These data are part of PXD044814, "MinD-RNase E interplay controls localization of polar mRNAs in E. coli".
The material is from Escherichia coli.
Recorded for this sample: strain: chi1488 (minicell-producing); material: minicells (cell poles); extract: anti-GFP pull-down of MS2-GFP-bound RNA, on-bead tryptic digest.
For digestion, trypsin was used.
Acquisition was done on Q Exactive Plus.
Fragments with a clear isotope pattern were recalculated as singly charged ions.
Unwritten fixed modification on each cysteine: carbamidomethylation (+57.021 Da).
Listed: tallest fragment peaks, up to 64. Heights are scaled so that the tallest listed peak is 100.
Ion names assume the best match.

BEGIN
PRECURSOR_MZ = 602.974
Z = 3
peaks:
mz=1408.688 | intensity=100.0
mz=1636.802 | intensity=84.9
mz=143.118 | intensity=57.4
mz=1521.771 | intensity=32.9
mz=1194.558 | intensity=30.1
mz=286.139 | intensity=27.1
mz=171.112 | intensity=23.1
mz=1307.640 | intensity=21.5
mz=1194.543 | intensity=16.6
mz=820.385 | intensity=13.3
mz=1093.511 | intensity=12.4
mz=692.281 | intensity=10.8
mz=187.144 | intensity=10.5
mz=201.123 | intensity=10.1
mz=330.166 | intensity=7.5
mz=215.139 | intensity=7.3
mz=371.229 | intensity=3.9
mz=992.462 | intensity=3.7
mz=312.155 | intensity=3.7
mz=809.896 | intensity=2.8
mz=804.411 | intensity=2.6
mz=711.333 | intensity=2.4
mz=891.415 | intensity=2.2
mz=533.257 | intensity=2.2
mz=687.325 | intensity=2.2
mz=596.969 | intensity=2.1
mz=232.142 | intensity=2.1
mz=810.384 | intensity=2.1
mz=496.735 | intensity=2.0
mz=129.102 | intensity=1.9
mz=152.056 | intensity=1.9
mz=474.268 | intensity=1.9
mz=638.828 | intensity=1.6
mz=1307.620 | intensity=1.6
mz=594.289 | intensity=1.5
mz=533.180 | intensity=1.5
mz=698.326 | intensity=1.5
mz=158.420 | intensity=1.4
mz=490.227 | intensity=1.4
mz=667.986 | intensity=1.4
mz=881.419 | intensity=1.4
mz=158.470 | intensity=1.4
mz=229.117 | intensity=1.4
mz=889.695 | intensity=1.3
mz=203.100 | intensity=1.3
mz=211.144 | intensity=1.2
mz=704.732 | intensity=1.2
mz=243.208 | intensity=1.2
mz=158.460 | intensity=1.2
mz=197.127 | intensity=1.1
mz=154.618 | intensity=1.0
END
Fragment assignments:
232.142 y2
490.227 y4
692.281 y6
820.385 y7
891.415 y8
992.462 y9
496.735 y9²⁺
1093.511 y10
1194.558 y11
1307.640 y12
1408.688 y13
1521.771 y14
1636.802 y15
171.112 b2
286.139 b3
809.896 y15-H2O²⁺
810.384 y15-NH3²⁺
143.118 a2
596.969 precursor-H2O³⁺
187.144 internal IT-CO
197.127 internal IT-H2O
201.123 internal LD-CO
203.100 internal TT
215.139 internal IT
229.117 internal LD
312.155 internal DIT-H2O
330.166 internal DIT
Rank 1: GLDITITTTAKSDEEGR - 99%
Calculated mass: 1805.9007 Da | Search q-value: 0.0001 | Protein's organism: Escherichia coli | Observed mass: 1805.900 Da | Order taken from the database: G1-L2, S12-D13, G16-R17